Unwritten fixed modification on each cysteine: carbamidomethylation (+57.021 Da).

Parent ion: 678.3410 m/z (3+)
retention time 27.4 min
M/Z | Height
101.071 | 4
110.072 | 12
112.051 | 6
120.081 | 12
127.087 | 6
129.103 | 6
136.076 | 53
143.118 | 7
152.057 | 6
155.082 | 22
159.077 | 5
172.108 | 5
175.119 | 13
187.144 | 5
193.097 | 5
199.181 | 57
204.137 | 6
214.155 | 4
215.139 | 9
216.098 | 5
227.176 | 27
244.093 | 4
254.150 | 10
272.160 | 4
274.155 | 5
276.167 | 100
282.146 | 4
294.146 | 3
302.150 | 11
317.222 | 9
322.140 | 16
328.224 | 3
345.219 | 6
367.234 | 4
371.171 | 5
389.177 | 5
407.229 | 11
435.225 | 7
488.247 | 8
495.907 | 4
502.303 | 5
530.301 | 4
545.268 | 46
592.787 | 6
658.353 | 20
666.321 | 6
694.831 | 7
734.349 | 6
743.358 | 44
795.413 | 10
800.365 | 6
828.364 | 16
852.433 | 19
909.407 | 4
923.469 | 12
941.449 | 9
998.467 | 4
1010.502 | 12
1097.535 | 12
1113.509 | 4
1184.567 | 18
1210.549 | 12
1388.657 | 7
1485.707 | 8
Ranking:
* ILTGYPGFSSSAGHIGPDTR | confident
Modified residues: none
Calculated monoisotopic mass: 2032.0014 Da
Precursor error: -0.1 ppm
Bond coverage: 16 of 19
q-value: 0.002
Order not shown by the fragments: G4-Y5, P17-D18
Peak annotations:
| m/z | ion |
|---|---|
| 110.07 | Imm-H |
| 120.08 | Imm-F |
| 127.09 | int(PG-CO) |
| 136.08 | Imm-Y |
| 155.08 | int(PG) |
| 159.08 | int(TG) |
| 175.12 | y1 |
| 187.14 | int(LT-CO) |
| 199.18 | a2 |
| 215.14 | int(LT) |
| 216.10 | int(SAG) |
| 227.18 | b2 |
| 254.15 | int(LTG-H2O) |
| 272.16 | int(LTG) |
| 276.17 | y2 |
| 302.15 | int(PGF) |
| 322.14 | int(TGY) |
| 328.22 | b3 |
| 367.23 | b4-H2O |
| 435.23 | int(LTGY) |
| 488.25 | y4 |
| 530.30 | b5-H2O |
| 545.27 | y5 |
| 592.79 | y12(2+) |
| 658.35 | y6 |
| 666.32 | y13(2+) |
| 694.83 | y14(2+) |
| 734.35 | y15-H2O(2+) |
| 743.36 | y15(2+) |
| 795.41 | y7 |
| 852.43 | y8 |
| 923.47 | y9 |
| 1010.50 | y10 |
| 1097.54 | y11 |
| 1184.57 | y12 |
| 1388.66 | y14 |
| 1485.71 | y15 |

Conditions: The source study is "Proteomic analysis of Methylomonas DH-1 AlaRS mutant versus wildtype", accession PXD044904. The sample was prepared from Methylomonas sp. The study asks why a single-point mutation (L219M) in alanyl-tRNA synthetase raises lactate tolerance in the methanotroph Methylomonas sp. DH-1. Whole-cell proteomes of strains carrying wild-type AlaRS or AlaRS L219M were compared under normal growth and lactate stress. Protein cleavage by trypsin. Acquired on Q Exactive Plus with HCD.